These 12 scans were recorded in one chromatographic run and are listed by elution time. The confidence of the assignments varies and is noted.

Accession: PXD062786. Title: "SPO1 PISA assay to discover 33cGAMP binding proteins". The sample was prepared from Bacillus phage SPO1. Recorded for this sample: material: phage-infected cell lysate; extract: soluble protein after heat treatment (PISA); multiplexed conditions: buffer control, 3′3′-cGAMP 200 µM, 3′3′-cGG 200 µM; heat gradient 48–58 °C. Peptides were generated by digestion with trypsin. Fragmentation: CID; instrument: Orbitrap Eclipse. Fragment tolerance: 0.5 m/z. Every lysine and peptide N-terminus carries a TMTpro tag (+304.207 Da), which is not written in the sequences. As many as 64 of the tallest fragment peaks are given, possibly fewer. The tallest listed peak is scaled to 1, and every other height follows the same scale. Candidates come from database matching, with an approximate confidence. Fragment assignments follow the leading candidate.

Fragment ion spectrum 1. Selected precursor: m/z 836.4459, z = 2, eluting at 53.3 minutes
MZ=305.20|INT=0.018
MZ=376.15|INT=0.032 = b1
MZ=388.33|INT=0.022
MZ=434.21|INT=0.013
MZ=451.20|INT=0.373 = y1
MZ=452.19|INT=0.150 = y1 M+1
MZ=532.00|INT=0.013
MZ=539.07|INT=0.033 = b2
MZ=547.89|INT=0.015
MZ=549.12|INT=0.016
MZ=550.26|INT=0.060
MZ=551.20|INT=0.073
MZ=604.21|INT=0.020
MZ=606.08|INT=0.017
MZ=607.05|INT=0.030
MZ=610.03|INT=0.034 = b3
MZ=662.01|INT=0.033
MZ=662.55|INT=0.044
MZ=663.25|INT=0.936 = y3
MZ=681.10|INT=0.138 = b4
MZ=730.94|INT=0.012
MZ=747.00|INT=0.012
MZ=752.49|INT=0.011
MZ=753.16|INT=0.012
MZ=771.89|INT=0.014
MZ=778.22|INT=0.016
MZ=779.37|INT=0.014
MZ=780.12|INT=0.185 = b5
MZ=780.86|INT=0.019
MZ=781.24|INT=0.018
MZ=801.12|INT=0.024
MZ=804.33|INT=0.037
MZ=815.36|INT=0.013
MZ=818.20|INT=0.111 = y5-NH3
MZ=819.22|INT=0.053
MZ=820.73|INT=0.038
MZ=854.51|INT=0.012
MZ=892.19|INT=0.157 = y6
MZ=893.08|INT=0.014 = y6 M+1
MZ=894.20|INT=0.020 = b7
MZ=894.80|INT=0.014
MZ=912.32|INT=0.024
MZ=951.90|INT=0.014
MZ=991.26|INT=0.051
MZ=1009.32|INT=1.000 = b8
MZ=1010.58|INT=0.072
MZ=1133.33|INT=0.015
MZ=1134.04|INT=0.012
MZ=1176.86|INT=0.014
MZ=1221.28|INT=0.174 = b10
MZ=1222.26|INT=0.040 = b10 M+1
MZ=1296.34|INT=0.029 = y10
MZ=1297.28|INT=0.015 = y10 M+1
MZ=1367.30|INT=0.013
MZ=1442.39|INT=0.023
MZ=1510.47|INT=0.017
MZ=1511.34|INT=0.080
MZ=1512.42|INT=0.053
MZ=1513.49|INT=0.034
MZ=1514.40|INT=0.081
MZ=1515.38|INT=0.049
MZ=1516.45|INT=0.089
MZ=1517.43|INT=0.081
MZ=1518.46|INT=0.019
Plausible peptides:
#1 AM(diox)AAVGGDPDK - probable

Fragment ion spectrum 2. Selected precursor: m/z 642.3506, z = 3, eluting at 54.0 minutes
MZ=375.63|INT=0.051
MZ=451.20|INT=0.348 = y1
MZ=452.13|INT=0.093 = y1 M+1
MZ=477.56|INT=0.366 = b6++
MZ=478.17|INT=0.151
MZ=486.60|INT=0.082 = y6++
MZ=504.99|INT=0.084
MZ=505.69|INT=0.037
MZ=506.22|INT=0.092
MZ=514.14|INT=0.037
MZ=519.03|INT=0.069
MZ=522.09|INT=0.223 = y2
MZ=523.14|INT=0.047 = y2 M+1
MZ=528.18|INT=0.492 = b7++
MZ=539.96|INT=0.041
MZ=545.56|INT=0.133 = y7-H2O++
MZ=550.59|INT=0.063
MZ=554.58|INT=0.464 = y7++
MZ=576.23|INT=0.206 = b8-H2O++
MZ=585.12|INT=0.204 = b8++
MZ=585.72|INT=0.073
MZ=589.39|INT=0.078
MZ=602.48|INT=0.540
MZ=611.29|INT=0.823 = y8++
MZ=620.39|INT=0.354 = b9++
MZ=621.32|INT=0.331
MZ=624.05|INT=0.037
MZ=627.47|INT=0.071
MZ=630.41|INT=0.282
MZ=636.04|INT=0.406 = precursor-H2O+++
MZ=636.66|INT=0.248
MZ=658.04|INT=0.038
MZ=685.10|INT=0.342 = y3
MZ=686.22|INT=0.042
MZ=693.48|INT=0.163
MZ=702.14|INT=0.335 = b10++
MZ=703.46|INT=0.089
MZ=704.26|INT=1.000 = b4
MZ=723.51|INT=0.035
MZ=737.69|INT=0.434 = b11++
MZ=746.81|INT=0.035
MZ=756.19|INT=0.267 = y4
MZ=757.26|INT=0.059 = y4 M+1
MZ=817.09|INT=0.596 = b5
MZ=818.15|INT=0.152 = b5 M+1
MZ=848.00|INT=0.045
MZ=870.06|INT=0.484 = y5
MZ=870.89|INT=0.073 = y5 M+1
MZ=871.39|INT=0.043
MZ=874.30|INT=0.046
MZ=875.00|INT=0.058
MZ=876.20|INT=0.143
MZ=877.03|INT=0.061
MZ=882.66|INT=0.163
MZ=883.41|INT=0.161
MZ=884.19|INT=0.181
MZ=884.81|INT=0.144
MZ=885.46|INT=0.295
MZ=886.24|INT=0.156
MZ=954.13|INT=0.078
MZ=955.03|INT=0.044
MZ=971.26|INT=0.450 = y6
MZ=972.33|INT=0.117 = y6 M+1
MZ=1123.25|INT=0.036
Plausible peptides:
#1 GNVEIHTNAM(diox)AK - probable

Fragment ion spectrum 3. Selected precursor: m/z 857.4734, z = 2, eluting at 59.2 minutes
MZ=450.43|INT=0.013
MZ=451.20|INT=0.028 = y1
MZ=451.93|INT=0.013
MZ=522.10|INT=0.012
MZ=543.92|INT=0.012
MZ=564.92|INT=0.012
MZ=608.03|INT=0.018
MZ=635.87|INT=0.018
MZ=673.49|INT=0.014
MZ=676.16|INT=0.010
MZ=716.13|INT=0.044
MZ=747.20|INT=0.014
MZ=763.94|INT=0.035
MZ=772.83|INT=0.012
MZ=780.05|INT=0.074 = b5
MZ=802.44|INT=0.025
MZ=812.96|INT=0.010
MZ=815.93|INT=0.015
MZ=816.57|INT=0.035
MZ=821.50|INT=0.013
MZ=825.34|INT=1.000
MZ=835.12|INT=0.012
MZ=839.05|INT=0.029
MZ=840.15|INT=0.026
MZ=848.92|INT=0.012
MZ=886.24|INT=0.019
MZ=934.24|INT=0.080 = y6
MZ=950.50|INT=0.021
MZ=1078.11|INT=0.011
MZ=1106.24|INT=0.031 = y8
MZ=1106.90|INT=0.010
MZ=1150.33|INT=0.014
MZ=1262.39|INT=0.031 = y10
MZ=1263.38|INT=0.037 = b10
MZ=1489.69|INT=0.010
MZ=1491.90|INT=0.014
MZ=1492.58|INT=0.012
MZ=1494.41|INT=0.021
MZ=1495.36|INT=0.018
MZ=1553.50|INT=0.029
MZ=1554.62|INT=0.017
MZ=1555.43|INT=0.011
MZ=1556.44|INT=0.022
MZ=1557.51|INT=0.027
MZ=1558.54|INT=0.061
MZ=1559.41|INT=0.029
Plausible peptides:
#1 M(ox)GVGDAVQNAK - favoured

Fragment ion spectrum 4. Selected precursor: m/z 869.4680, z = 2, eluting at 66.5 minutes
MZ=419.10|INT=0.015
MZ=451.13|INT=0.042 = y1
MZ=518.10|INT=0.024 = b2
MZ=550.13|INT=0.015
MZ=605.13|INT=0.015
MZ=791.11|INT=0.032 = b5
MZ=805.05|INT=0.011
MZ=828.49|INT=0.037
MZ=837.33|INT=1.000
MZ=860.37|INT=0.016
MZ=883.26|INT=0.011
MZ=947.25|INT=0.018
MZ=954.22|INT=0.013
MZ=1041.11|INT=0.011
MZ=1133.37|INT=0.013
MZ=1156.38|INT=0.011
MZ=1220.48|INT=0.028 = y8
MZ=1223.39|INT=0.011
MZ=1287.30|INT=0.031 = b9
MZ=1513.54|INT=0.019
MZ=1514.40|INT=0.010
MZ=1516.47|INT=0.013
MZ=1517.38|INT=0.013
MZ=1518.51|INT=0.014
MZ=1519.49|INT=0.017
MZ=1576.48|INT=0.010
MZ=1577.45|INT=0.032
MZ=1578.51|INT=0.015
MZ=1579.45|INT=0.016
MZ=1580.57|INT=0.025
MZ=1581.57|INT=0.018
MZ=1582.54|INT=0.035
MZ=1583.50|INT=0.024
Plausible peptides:
#1 NVSGEYSM(ox)VK - probable

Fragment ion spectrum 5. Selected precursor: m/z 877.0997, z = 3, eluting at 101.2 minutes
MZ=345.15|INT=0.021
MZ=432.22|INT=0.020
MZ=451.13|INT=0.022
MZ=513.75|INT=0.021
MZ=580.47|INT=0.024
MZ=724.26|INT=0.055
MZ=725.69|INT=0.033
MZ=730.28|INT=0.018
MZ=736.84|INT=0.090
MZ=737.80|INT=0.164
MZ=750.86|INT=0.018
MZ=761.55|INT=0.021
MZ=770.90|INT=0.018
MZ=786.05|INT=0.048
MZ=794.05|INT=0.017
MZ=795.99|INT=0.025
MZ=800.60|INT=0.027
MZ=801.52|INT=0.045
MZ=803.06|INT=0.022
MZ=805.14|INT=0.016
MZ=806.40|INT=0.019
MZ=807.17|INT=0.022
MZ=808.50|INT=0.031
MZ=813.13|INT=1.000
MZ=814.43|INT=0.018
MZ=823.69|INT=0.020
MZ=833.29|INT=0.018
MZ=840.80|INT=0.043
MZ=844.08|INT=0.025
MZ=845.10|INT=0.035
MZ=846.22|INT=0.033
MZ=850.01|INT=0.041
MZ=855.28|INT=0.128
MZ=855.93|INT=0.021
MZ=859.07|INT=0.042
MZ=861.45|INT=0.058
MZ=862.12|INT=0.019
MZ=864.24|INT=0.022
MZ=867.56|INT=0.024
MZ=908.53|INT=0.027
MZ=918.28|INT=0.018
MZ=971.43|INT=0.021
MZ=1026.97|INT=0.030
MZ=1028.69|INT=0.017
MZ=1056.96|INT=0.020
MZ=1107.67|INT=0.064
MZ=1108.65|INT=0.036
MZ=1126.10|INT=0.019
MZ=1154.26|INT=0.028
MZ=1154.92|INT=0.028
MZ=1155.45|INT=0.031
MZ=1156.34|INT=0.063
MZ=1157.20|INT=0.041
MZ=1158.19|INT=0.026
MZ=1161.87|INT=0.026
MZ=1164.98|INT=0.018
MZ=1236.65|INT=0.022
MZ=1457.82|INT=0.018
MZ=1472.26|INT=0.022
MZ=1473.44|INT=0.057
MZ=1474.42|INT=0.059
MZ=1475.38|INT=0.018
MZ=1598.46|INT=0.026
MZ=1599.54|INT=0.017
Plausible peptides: no confident match

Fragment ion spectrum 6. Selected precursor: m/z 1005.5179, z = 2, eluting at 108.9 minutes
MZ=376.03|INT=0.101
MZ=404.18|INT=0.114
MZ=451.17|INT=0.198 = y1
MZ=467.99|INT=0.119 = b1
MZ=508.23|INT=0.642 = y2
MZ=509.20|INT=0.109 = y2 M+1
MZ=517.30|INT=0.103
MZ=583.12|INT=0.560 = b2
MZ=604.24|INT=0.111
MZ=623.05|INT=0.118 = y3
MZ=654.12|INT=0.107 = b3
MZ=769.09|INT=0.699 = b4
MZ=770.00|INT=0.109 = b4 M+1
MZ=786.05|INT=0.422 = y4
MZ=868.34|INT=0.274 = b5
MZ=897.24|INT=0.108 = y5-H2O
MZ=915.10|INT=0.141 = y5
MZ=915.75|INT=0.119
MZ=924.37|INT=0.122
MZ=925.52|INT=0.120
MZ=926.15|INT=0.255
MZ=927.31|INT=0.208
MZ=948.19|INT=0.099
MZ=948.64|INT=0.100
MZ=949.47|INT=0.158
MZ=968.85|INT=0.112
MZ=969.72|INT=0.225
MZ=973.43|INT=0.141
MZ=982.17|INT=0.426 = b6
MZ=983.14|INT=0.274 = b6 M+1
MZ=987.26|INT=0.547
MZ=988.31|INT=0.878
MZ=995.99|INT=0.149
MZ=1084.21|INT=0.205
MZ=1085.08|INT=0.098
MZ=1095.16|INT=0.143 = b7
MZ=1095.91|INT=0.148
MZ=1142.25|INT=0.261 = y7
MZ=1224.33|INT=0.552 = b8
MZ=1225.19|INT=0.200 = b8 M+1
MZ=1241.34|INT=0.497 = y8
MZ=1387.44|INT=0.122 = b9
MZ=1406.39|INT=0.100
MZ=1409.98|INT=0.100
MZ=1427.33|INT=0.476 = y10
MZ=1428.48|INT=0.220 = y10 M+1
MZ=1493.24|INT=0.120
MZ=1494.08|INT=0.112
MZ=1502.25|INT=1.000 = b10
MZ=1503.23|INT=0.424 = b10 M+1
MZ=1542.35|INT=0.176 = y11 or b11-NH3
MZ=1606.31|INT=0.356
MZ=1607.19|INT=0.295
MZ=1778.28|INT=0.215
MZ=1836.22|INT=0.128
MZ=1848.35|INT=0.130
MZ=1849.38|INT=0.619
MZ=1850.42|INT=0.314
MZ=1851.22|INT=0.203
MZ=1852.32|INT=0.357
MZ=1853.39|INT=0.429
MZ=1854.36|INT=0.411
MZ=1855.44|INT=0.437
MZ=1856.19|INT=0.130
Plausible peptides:
#1 YDADVNLEYN(deam)GK - secure

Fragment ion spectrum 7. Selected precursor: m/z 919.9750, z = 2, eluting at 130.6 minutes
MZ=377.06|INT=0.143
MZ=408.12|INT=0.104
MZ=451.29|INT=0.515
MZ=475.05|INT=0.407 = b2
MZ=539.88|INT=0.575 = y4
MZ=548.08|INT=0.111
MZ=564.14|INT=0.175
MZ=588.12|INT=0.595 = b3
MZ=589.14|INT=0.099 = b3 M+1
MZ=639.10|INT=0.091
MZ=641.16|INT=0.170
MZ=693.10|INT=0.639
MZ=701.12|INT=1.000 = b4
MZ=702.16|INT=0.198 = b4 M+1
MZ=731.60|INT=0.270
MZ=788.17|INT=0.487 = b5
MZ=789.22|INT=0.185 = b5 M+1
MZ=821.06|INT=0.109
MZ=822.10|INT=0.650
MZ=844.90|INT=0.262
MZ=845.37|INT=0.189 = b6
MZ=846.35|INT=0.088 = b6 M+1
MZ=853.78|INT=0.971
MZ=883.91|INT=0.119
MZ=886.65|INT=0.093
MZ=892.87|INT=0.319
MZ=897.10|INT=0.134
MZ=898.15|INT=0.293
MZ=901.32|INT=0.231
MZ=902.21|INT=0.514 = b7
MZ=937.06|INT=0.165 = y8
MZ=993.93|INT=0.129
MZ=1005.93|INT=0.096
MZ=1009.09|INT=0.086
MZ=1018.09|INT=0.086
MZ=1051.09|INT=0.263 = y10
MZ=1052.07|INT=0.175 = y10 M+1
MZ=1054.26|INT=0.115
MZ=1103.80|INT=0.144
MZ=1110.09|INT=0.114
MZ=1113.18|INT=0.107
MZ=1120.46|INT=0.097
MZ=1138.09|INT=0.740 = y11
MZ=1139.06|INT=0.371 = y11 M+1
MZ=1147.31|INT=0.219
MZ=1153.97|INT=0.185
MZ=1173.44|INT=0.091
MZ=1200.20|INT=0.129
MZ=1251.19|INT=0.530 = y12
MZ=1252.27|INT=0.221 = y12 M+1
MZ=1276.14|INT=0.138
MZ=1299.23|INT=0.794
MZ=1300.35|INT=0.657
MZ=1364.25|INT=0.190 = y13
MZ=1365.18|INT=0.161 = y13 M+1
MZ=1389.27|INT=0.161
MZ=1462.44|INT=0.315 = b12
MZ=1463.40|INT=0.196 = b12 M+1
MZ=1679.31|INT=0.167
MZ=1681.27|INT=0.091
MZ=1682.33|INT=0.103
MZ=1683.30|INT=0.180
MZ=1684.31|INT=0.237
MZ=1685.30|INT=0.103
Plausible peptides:
#1 GIILSGGPNSVYDEN - secure

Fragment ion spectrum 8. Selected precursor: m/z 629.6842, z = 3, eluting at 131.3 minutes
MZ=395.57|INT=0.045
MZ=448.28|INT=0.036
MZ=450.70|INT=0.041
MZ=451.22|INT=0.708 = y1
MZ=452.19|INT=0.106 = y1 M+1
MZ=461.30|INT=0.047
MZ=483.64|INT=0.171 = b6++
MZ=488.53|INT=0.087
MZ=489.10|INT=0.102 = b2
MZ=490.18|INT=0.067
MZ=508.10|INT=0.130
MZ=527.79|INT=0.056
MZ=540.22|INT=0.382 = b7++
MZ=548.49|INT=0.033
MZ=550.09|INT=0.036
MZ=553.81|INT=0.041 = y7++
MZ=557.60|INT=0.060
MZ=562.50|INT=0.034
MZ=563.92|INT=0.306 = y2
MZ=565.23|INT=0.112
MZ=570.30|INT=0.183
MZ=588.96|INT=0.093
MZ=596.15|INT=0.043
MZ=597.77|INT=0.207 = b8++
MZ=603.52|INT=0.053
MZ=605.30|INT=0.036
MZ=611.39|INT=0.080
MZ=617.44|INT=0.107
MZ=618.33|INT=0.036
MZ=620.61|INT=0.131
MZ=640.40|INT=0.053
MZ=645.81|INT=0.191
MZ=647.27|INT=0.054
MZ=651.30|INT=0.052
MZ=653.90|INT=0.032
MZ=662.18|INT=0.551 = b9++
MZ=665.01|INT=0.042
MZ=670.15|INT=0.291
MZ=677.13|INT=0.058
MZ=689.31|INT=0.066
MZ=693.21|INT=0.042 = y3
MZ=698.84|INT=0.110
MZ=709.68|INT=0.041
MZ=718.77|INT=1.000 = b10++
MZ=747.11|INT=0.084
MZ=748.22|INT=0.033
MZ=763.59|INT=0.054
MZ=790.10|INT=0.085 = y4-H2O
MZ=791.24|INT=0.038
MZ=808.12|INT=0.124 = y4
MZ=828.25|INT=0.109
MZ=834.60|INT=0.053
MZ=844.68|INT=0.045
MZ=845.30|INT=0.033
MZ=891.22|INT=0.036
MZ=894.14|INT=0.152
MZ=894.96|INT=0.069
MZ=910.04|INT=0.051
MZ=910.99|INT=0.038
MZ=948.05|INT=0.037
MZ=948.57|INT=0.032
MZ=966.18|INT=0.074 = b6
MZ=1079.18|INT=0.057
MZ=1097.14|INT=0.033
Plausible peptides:
#1 IAM(diox)ENAIDELK - probable

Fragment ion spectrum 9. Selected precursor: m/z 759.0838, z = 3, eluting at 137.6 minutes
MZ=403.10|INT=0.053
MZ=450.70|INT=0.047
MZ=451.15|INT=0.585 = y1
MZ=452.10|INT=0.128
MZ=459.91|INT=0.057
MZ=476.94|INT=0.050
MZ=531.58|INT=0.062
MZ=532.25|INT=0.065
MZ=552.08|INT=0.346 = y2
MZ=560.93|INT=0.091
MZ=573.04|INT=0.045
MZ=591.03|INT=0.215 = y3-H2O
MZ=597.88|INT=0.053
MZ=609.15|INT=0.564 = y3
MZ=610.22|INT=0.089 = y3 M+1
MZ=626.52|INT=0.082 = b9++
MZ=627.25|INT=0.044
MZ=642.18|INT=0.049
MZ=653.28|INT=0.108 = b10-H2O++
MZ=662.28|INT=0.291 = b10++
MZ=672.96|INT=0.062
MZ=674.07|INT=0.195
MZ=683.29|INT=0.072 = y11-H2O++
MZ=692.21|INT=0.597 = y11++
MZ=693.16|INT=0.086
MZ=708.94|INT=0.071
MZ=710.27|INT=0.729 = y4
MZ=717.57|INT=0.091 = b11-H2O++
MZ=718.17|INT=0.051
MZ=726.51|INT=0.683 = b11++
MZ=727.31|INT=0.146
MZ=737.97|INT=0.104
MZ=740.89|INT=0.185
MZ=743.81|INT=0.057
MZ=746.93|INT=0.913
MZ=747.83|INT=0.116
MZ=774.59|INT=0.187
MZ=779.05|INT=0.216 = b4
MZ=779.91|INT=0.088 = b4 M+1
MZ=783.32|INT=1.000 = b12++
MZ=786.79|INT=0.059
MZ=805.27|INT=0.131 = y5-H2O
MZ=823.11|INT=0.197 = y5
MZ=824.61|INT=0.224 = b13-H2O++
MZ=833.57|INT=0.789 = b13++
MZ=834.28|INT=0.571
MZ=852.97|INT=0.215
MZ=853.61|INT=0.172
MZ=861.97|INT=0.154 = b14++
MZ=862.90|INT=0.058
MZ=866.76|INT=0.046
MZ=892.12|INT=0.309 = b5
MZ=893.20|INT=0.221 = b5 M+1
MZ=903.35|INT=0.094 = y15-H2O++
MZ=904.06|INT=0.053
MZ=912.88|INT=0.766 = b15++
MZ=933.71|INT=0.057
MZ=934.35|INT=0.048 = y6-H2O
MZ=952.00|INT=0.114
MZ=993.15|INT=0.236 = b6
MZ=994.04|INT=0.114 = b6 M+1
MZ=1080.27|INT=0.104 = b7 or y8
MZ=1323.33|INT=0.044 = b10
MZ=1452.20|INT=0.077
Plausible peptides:
#1 FNNVLTSN(deam)GAEITGTK - favoured

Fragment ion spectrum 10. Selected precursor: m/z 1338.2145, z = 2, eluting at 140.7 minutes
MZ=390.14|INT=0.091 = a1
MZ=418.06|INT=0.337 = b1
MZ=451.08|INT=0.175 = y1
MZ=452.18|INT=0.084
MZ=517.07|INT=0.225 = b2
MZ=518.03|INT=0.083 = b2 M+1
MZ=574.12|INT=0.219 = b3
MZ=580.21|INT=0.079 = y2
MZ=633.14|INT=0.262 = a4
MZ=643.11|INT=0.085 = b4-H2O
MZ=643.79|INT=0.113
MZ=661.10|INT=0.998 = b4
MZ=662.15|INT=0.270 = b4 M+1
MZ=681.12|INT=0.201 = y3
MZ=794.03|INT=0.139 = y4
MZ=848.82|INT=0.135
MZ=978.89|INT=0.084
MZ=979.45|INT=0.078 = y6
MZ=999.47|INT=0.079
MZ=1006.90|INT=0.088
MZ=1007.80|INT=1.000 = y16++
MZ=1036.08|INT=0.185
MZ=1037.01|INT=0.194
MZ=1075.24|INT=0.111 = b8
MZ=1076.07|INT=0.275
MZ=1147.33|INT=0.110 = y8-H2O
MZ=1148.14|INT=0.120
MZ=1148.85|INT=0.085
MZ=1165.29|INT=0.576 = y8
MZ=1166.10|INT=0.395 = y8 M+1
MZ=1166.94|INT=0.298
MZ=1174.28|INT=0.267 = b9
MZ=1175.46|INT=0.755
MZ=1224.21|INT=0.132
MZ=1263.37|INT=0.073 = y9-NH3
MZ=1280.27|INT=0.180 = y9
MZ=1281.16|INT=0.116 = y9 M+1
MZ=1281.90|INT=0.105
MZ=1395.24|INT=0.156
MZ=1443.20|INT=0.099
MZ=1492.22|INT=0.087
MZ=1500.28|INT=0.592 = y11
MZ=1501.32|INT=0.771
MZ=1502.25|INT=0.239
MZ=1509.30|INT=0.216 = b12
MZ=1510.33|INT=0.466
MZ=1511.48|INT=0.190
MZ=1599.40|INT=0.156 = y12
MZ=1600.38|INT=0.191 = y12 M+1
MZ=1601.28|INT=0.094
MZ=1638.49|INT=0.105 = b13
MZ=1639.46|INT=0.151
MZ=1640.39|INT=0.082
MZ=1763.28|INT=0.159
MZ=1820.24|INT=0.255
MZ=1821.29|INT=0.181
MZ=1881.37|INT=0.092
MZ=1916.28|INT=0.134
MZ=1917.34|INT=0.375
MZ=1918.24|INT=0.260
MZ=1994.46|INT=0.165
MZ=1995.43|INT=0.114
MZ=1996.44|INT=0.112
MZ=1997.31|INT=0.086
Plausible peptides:
#1 LVGSPPGYVGYDEGGQLTEK picked at isotope +1 - secure

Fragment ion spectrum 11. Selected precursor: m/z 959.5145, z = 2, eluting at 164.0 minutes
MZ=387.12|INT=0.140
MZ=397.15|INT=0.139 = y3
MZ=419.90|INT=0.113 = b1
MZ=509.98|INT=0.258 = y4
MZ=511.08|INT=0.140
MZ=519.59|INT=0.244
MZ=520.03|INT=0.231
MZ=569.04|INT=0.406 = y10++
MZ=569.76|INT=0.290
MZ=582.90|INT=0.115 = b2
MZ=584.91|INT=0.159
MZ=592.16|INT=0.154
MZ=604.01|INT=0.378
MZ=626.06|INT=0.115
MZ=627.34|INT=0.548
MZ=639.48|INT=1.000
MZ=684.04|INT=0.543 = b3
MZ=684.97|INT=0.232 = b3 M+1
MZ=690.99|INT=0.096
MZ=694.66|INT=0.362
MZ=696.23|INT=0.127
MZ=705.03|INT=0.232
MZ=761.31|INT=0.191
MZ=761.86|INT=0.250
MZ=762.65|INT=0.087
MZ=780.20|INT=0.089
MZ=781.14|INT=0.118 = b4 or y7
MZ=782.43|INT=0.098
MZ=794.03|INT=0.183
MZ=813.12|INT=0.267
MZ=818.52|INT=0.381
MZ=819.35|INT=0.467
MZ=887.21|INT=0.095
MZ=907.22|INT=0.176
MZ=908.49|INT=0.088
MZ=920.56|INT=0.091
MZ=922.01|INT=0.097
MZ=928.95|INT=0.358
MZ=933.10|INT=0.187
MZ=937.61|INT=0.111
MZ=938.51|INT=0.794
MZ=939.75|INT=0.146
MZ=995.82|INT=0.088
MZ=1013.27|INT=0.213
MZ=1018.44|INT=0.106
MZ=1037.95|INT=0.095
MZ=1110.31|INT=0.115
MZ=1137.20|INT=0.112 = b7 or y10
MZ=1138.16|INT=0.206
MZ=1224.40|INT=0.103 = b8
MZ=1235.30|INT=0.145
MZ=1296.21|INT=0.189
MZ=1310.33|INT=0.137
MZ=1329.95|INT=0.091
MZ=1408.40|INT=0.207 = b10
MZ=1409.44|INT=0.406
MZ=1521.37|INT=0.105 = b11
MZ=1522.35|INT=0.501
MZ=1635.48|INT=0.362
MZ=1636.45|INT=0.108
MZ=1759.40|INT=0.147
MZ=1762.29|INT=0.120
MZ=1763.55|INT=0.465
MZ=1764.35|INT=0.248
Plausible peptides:
#1 DYTPQEVSAIILQH - outside chance

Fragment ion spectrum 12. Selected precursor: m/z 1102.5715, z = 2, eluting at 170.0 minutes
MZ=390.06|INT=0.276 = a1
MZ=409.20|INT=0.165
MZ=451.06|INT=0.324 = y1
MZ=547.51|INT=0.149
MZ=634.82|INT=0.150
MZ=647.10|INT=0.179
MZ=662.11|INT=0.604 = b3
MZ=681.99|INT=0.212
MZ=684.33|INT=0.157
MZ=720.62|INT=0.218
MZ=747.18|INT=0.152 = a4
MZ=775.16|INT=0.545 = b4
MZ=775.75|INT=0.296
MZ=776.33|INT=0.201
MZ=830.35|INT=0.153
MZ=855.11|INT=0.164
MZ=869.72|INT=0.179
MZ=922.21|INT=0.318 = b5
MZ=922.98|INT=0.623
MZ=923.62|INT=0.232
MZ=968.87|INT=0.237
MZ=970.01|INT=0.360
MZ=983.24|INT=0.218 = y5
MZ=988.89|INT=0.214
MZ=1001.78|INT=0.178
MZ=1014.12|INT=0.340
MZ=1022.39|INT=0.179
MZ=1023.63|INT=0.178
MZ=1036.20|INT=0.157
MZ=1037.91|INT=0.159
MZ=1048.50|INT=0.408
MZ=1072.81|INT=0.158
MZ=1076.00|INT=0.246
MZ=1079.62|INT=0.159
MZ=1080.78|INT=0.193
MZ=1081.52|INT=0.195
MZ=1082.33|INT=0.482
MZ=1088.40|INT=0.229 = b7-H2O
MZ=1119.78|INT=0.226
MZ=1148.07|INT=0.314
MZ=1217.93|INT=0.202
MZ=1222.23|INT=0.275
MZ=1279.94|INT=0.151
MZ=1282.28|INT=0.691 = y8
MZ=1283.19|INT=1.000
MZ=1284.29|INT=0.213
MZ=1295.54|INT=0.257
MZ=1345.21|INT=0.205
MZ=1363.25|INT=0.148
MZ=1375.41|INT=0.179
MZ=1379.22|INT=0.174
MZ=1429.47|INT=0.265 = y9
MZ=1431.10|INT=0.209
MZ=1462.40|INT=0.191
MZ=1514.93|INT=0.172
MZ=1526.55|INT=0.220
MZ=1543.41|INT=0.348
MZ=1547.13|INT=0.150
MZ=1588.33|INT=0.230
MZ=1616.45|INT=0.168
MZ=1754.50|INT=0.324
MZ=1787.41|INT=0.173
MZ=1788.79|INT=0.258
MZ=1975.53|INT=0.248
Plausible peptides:
#1 LEDIFPSDEAW(diox)NK - probable